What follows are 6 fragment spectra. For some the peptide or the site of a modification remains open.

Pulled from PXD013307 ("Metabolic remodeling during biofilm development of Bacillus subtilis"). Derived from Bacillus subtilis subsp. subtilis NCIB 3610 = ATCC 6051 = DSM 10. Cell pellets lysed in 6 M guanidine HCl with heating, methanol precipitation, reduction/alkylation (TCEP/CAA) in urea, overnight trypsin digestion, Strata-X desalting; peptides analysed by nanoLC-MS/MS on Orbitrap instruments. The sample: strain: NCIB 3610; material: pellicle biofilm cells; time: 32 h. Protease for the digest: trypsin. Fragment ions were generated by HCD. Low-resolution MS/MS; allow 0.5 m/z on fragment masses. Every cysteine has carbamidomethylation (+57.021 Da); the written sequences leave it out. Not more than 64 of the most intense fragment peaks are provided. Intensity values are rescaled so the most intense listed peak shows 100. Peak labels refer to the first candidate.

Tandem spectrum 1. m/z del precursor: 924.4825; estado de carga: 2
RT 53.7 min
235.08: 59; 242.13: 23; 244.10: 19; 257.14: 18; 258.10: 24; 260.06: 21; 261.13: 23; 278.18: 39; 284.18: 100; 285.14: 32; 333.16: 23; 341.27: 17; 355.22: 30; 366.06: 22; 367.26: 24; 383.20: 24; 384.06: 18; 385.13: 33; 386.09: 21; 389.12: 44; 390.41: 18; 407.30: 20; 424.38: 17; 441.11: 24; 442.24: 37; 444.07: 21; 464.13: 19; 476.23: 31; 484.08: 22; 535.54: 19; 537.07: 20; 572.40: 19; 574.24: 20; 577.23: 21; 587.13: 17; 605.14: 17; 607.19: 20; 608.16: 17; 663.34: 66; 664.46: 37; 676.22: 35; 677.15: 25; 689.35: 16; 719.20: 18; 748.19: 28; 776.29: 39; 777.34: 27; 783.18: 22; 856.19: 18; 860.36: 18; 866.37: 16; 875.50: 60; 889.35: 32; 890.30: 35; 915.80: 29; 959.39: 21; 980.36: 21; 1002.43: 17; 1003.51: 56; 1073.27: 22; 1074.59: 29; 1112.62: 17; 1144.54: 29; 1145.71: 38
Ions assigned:
m/z 278.18: y2
m/z 663.34: y6
m/z 776.29: y7
m/z 889.35: y8
m/z 1002.43: y9
m/z 1144.54: y11
m/z 383.20: b4
m/z 484.08: b5
m/z 959.39: b10
m/z 260.06: y2-H2O
m/z 261.13: y2-NH3
m/z 676.22: a7
m/z 664.46: y6 isotope
Possible identities:
1. VPGETGYAALLLGAEQMK: almost certain, 99%

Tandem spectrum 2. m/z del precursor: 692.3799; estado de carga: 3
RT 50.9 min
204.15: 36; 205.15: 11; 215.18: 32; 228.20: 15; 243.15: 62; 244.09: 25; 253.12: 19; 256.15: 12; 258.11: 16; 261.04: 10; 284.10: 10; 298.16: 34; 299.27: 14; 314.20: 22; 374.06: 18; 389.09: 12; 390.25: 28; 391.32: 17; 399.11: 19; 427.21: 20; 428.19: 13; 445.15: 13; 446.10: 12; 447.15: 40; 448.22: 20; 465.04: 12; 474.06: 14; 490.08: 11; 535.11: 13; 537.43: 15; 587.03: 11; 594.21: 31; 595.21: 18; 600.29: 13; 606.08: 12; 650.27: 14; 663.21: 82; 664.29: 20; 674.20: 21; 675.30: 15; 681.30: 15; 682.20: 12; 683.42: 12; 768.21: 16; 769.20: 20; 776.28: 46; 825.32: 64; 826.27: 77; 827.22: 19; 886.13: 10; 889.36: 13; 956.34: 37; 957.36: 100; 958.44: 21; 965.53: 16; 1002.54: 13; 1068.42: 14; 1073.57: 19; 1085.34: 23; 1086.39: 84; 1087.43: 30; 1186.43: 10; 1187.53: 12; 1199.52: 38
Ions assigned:
m/z 535.11: y4
m/z 663.21: y6
m/z 776.28: y7
m/z 889.36: y8
m/z 826.27: y16++
m/z 228.20: b2
m/z 594.21: b12++
m/z 650.27: b13++
m/z 261.04: y2-NH3
m/z 389.09: y3-NH3 or y7++
m/z 537.43: y10++ or b11++
m/z 1002.54: y9 or b10
m/z 1073.57: y10 or b11
m/z 664.29: y6 isotope
Possible identities:
1. VKVPGETGYAALLLGAEQMK: almost certain, 99%

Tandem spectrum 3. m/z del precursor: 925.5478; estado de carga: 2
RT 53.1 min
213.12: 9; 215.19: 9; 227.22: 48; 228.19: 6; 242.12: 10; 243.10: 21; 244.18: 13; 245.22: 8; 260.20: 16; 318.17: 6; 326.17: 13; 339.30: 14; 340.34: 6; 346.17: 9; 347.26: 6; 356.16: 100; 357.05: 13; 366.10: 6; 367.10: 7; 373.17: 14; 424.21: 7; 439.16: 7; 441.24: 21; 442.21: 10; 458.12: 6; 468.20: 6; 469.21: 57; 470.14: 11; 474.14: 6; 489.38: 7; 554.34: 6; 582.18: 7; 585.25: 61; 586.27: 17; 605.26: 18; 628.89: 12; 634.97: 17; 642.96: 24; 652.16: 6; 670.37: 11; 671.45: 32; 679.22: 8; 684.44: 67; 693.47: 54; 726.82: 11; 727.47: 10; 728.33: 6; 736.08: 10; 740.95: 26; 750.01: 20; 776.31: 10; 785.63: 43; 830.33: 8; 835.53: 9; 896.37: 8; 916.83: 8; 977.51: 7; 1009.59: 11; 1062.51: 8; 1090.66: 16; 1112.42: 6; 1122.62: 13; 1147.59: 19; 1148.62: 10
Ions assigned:
m/z 260.20: y2
m/z 373.17: y3
m/z 585.25: y5
m/z 634.97: y11++
m/z 227.22: b2
m/z 356.16: b3
m/z 469.21: b4
m/z 582.18: b5
m/z 679.22: b6
m/z 242.12: y2-H2O
m/z 243.10: y2-NH3
m/z 441.24: a4
m/z 554.34: a5
m/z 1122.62: a10
m/z 357.05: b3 isotope
m/z 470.14: b4 isotope
m/z 586.27: y5 isotope
Possible identities:
1. LLEIIPIKETDPDILK: almost certain, 99%

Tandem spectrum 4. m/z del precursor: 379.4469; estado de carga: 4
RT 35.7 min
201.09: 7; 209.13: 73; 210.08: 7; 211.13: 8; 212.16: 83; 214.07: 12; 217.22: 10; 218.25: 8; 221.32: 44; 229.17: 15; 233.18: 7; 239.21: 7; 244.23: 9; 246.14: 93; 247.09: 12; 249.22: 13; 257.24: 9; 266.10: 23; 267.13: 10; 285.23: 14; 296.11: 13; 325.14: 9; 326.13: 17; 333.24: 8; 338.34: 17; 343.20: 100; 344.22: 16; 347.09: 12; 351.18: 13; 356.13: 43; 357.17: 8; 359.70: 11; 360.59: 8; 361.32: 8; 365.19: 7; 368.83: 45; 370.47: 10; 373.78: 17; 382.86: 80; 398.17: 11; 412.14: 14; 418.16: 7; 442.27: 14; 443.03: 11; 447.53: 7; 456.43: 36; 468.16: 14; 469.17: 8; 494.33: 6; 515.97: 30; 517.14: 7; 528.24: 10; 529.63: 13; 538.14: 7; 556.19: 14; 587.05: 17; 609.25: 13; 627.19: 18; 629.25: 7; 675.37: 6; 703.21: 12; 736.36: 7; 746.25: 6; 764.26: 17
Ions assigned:
m/z 246.14: y2
m/z 343.20: y3
m/z 209.13: b2
m/z 356.13: b3
m/z 382.86: b7++
m/z 456.43: b8++
m/z 587.05: b10++
m/z 325.14: y3-H2O
m/z 326.13: y3-NH3
m/z 609.25: b6-H2O
m/z 373.78: b7-H2O++
m/z 229.17: y4++ or y2-NH3
m/z 357.17: b3 isotope
Possible identities:
1. AHFLGTHFFNPAR: almost certain, 99%

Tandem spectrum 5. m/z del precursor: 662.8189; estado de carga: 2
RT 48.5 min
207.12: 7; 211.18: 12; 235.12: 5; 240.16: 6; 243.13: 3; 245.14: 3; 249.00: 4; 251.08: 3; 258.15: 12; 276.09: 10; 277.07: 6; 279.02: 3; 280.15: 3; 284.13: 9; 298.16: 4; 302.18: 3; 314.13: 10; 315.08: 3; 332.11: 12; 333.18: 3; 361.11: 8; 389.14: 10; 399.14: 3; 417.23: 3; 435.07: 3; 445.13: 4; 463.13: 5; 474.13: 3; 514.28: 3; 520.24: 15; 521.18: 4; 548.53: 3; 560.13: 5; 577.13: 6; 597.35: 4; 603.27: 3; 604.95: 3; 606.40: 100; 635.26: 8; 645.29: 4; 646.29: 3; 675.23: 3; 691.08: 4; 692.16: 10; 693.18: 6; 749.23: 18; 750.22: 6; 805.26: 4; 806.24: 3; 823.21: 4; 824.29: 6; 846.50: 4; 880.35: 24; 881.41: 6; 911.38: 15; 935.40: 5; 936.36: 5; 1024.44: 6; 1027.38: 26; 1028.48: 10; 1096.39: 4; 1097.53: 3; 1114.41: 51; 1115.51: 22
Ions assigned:
m/z 276.09: y2
m/z 389.14: y3
m/z 520.24: y4
m/z 635.26: y5
m/z 749.23: y6
m/z 880.35: y7
m/z 1027.38: y8
m/z 514.28: y8++
m/z 1114.41: y9
m/z 606.40: y10++
m/z 211.18: b2
m/z 298.16: b3
m/z 445.13: b4
m/z 805.26: b7
m/z 936.36: b8
m/z 258.15: y2-H2O
m/z 1096.39: y9-H2O
m/z 280.15: b3-H2O
m/z 417.23: a4
m/z 521.18: y4 isotope
m/z 750.22: y6 isotope
m/z 806.24: b7 isotope
m/z 881.41: y7 isotope
m/z 1028.48: y8 isotope
m/z 1115.51: y9 isotope
Possible identities:
1. IPSFMNDMLEK: about even, 50%
2. LPSFMNDMLEK: about even, 50%
I/L variants: identical fragment masses.

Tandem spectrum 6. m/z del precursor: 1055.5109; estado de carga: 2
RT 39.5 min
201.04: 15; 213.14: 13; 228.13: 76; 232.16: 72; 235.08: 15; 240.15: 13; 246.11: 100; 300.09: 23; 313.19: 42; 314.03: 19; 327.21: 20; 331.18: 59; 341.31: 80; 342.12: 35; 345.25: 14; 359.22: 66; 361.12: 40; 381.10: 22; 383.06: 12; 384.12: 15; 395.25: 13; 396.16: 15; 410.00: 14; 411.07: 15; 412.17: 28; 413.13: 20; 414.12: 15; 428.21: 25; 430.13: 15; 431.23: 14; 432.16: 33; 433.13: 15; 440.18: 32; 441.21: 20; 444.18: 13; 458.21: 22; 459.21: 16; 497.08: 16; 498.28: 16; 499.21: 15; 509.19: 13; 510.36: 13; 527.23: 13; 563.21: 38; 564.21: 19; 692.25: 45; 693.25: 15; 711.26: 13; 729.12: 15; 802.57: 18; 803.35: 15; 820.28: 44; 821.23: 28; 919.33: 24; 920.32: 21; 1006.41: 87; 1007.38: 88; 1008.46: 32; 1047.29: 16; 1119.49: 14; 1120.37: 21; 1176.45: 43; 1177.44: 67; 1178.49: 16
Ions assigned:
m/z 232.16: y2
m/z 361.12: y3
m/z 432.16: y4
m/z 563.21: y5
m/z 692.25: y6
m/z 820.28: y7
m/z 919.33: y8
m/z 1006.41: y9
m/z 1119.49: y10
m/z 1176.45: y11
m/z 246.11: b3
m/z 359.22: b4
m/z 458.21: b5
m/z 228.13: b3-H2O
m/z 440.18: b5-H2O
m/z 527.23: b6-H2O
m/z 331.18: a4
m/z 430.13: a5
m/z 564.21: y5 isotope
m/z 693.25: y6 isotope
m/z 821.23: y7 isotope
Possible identities:
1. TGSIVSSNTSGISVQEMAEGR: almost certain, 99%